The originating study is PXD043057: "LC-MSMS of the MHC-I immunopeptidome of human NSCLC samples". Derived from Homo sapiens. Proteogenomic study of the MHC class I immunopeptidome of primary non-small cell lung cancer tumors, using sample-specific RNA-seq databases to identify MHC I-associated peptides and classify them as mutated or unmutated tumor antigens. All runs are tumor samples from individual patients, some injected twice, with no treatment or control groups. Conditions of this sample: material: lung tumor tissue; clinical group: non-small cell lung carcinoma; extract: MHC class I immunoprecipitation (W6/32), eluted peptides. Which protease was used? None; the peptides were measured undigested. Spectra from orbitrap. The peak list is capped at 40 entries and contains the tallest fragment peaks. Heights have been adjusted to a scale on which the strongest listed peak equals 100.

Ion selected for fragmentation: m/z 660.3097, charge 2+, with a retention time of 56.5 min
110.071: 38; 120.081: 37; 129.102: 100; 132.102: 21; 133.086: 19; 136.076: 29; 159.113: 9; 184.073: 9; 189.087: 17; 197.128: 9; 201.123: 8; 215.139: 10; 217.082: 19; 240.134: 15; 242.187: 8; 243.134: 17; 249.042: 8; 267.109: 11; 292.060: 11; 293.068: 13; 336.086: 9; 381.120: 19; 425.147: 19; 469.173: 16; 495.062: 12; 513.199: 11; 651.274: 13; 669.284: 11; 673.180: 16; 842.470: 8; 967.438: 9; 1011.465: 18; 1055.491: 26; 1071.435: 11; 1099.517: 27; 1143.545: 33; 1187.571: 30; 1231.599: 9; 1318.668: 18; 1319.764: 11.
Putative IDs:
* HEESVSFGESVL, probability 0.90
Chemical formula: C57H86N14O22
Calculated monoisotopic mass: 1318.6041 Da
Mass error: +0.6 ppm
Backbone bonds with an ion: 3 of 11
Neutral mass: 1318.605 Da
Order not shown by the fragments: H1-E2, E3-S6, F7-V11
Ions assigned: 132.10 = y1; 267.11 = b2; 669.28 = b6; 651.27 = b6-H2O; 1071.44 = b10-H2O; 110.07 = imm(H); 120.08 = imm(F)